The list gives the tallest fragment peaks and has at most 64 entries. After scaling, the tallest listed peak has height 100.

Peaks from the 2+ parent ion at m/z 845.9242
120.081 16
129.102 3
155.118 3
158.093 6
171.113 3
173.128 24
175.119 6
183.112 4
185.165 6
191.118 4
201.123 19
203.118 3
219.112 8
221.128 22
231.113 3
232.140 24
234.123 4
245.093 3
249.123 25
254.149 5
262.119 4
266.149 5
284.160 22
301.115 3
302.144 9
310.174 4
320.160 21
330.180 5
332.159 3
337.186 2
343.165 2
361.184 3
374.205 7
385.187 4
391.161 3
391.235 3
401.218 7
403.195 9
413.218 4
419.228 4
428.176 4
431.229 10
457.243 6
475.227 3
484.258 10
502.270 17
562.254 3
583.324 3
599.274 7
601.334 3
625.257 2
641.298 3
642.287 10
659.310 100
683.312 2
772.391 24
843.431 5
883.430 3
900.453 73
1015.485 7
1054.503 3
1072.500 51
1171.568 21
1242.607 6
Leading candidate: TVTFAVGDGALPSNEGR (99%)
PTMs: none; Theoretical neutral mass: 1689.8322 Da; Error: +1.0 ppm; Matched intensity: 81%; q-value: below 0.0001; Order not shown by the fragments: T1-V2, T3-F4
Peak identities: 175.119 is y1, 232.140 is y2, 361.184 is y3, 475.227 is y4, 562.254 is y5, 659.310 is y6, 772.391 is y7, 843.431 is y8, 900.453 is y9, 1015.485 is y10, 1072.500 is y11, 1171.568 is y12, 1242.607 is y13, 201.123 is b2, 158.093 is y1-17, 641.298 is y6-18, 642.287 is y6-17, 413.218 is y8-18^2+, 883.430 is y9-17, 183.112 is b2-18, 284.160 is b3-18, 431.229 is b4-18, 502.270 is b5-18, 601.334 is b6-18, 173.128 is a2, 171.113 is int AV, 191.118 is int FA-28, 219.112 is int FA, 221.128 is int TF-28, 231.113 is int TF-18, 249.123 is int TF, 301.115 is int NEG, 320.160 is int TFA, 419.228 is int VTFA, 428.176 is int PSNE, 120.081 is immonium F

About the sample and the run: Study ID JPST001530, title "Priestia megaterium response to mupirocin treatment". Material from Priestia megaterium NBRC 15308 = ATCC 14581 was analysed. Recorded for this sample: strain: NBRC 15308 (ATCC 14581). Peptides were produced with trypsin as the protease. Instrument = Q Exactive.